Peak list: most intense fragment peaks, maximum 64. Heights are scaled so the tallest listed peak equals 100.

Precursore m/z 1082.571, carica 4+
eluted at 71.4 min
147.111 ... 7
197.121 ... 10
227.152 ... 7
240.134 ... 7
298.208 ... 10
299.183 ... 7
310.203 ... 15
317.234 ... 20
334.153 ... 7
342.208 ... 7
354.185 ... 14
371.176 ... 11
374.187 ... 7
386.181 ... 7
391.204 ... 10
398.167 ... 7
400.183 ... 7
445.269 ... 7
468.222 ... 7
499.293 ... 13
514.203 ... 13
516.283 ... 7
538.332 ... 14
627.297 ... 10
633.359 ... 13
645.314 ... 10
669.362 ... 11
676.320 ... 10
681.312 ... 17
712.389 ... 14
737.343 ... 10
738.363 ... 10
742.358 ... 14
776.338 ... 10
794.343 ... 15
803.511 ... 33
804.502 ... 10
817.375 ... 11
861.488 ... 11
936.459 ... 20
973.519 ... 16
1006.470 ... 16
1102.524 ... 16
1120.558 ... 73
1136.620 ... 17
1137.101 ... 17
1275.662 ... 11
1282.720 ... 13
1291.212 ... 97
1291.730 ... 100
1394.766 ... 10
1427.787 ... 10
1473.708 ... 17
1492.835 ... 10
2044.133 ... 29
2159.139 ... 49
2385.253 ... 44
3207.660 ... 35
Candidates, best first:
1. LALYTAC[Carbamidomethyl]GGVNPQQC[Carbamidomethyl]LPVLLDVGTNNEELLRDPLYIGLK (prob. 90%)
Modifications: carbamidomethylation on C7 and carbamidomethylation on C15; Molecular formula: C192H312N50O59S2; Monoisotopic mass: 4326.2392 Da; Matched intensity: 43%; Bond coverage: 10 of 38; From protein: NADP-dependent malic enzyme, mitochondrial (Me3, Q8BMF3); Residues: 209-247; Measured neutral mass: 4326.255 Da
What each peak is:
147.111 ... 7 <y1>
197.121 ... 10 <n/a>
227.152 ... 7 <n/a>
240.134 ... 7 <n/a>
298.208 ... 10 <b3>
299.183 ... 7 <n/a>
310.203 ... 15 <n/a>
317.234 ... 20 <n/a>
334.153 ... 7 <n/a>
342.208 ... 7 <n/a>
354.185 ... 14 <n/a>
371.176 ... 11 <internal C[Carbamidomethyl]LP>
374.187 ... 7 <n/a>
386.181 ... 7 <n/a>
391.204 ... 10 <n/a>
398.167 ... 7 <n/a>
400.183 ... 7 <n/a>
445.269 ... 7 <n/a>
468.222 ... 7 <internal NPQQ>
499.293 ... 13 <n/a>
514.203 ... 13 <n/a>
516.283 ... 7 <n/a>
538.332 ... 14 <n/a>
627.297 ... 10 <n/a>
633.359 ... 13 <b6>
645.314 ... 10 <n/a>
669.362 ... 11 <n/a>
676.320 ... 10 <n/a>
681.312 ... 17 <n/a>
712.389 ... 14 <n/a>
737.343 ... 10 <n/a>
738.363 ... 10 <n/a>
742.358 ... 14 <n/a>
776.338 ... 10 <n/a>
794.343 ... 15 <n/a>
803.511 ... 33 <y7>
804.502 ... 10 <n/a>
817.375 ... 11 <n/a>
861.488 ... 11 <n/a>
936.459 ... 20 <n/a>
973.519 ... 16 <n/a>
1006.470 ... 16 <n/a>
1102.524 ... 16 <b11-H2O>
1120.558 ... 73 <b11>
1136.620 ... 17 <y20++>
1137.101 ... 17 <n/a>
1275.662 ... 11 <n/a>
1282.720 ... 13 <y23-NH3++>
1291.212 ... 97 <y23++>
1291.730 ... 100 <n/a>
1394.766 ... 10 <n/a>
1427.787 ... 10 <y25++>
1473.708 ... 17 <b14>
1492.835 ... 10 <n/a>
2044.133 ... 29 <y18>
2159.139 ... 49 <y19>
2385.253 ... 44 <n/a>
3207.660 ... 35 <y28>

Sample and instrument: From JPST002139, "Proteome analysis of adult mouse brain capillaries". The sample derives from Mus musculus. Sample details: time: adult. Protein digestion was performed with trypsin. What were the spectra measured on? TripleTOF 5600.